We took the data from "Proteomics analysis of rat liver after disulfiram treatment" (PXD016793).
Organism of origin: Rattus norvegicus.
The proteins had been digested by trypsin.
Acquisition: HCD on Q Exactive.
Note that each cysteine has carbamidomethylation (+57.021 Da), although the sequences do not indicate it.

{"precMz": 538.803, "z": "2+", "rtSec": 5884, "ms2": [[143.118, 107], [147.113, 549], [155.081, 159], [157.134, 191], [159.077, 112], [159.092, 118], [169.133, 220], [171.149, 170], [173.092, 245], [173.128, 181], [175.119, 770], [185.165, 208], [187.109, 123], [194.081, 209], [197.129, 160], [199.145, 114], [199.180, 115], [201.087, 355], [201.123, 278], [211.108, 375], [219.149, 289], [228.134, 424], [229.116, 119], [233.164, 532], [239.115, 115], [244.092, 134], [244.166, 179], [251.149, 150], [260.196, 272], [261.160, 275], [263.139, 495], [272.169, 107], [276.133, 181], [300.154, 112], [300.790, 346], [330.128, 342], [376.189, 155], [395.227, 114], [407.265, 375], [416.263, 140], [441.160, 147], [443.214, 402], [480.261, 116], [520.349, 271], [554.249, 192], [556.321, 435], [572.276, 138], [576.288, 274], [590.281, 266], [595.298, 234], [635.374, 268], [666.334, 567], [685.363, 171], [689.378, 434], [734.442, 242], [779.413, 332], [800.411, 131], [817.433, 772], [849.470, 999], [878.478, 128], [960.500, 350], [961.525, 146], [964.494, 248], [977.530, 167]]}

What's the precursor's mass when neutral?
Applying (m/z − 1.00728) × 2 yields 1075.591 Da.

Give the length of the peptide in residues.
9 residues in total.

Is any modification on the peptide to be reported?
No, none to report.

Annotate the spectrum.
mz,ion
147.113,y1
211.108,b2-NH3
228.134,b2
260.196,y2
330.128,int DVD
376.189,int DLF
407.265,y3
443.214,int DVDL
480.261,y8-H2O²⁺
520.349,y4
635.374,y5
734.442,y6
849.470,y7
960.500,y8-NH3
977.530,y8

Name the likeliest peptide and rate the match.
VQDVDLFIK - 99%
Looks chimeric with: EAVLAAYWR (2+, m/z 539.79): y1 175.119, b2 201.087, b3 300.154, y4 595.298, y5 666.334, y6 779.413